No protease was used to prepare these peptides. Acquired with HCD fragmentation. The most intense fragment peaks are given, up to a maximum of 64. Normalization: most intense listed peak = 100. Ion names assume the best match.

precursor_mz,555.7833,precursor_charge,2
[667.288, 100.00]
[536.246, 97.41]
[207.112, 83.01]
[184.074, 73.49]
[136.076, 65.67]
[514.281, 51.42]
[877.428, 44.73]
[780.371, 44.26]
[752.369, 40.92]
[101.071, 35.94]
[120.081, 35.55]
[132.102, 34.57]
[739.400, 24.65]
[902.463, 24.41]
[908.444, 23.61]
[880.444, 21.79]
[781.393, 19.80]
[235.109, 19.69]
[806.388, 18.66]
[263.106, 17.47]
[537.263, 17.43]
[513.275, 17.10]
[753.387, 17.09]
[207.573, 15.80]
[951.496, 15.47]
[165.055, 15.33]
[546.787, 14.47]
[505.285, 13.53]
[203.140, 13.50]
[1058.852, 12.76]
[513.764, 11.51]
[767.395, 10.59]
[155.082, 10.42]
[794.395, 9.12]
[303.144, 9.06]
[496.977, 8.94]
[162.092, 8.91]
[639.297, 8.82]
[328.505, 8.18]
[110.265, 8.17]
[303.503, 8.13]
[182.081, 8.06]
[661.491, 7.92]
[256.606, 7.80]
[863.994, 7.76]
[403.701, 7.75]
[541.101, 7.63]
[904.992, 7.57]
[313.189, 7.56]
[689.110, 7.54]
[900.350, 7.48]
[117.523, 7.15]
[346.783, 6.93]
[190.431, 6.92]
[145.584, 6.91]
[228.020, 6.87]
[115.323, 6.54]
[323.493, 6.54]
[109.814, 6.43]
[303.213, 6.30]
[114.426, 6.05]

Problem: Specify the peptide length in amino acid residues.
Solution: The peptide is 9 residues long.

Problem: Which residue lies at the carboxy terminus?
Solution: Leucine or isoleucine [L/I].

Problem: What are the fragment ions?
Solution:
  132.102 y1 +L
  203.140 y2 +A
  536.246 b4
  667.288 b5 +M
  780.371 b6 +I
  313.189 y3-H2O
  303.144 b2-NH3
  639.297 a5
  101.071 immonium Q
  136.076 immonium Y

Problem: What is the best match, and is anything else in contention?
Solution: YRTDMIQAL
Probability: 99%
Alternative assignments: nothing close